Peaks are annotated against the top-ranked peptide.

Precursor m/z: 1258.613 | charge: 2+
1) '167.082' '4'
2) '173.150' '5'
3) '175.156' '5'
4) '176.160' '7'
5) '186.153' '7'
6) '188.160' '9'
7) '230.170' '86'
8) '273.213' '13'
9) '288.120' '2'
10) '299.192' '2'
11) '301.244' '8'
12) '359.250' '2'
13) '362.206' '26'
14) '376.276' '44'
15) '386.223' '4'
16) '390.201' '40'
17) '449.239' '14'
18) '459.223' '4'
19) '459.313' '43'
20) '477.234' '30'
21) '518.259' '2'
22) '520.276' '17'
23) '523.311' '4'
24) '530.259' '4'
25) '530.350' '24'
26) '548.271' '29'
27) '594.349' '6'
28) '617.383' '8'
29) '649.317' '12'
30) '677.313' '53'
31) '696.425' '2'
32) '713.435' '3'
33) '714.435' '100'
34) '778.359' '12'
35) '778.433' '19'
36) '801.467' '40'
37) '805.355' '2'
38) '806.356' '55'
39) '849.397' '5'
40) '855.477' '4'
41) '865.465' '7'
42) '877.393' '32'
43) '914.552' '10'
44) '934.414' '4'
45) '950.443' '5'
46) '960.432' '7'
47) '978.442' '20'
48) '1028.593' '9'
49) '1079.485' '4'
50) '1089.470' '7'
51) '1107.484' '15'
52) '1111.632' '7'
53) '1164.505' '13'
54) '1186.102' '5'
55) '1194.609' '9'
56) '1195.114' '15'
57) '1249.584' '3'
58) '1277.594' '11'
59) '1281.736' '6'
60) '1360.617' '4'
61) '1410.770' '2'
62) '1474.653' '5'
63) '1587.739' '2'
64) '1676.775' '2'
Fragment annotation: 376.28 (y1+ +K(+229.16)) | 523.31 (y2+ +M(+15.99)) | 594.35 (y3+ +A) | 778.43 (y5+ +PS) | 865.47 (y6+ +S) | 390.20 (b1+ +(+229.16)-C(+57.02)) | 477.23 (b2+ +S) | 548.27 (b3+ +A) | 677.31 (b4+ +E) | 806.36 (b5+ +E) | 877.39 (b6+ +A) | 978.44 (b7+ +T) | 1107.48 (b8+ +E) | 1164.51 (b9+ +G) | 1277.59 (b10+ +L) | 359.25 (y1-NH3+) | 459.31 (y2-CH4SO+) | 530.35 (y3-CH4SO+) | 617.38 (y4-CH4SO+) | 714.44 (y5-CH4SO+) | 801.47 (y6-CH4SO+) | 914.55 (y7-CH4SO+) | 1028.59 (y8-CH4SO+) | 459.22 (b2-H2O+) | 530.26 (b3-H2O+) | 960.43 (b7-H2O+) | 1089.47 (b8-H2O+) | 362.21 (a1+) | 449.24 (a2+) | 520.28 (a3+) | 649.32 (a4+) | 778.36 (a5+) | 849.40 (a6+) | 950.44 (a7+) | 1079.49 (a8+) | 288.12 (internal SAE) | 230.17 (whole tag)
Possible identities:
1. (+229.16)-C(+57.02)SAEEATEGLM(+15.99)NLSPSAM(+15.99)K(+229.16), probability 99%
PTMs: a TMT 6/10/11-plex tag on the N-terminus, carbamidomethylation on C1, oxidation on M11, oxidation on M18 and a TMT 6/10/11-plex tag on K19; Chemical formula: C97[13C]8H176N24[15N]2O38S3; Monoisotopic mass: 2515.2010 Da; Explained intensity: 86%; Bonds covered: 15 of 18; Measured neutral mass: 2515.211 Da; Order taken from the database: M11-L13, P15-S16

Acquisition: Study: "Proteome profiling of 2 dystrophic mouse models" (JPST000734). The material is from Mus musculus. Conditions of this sample: strain: C57BL/6 background; material: tibialis anterior muscle; health: mixed: healthy and Duchenne muscular dystrophy models; time: 80 weeks of age; multiplexed genotypes: wild type, mdx, mdx52 (3 mice each); fraction: IEF fraction 34. Digestion: trypsin. Setup: Q Exactive, HCD.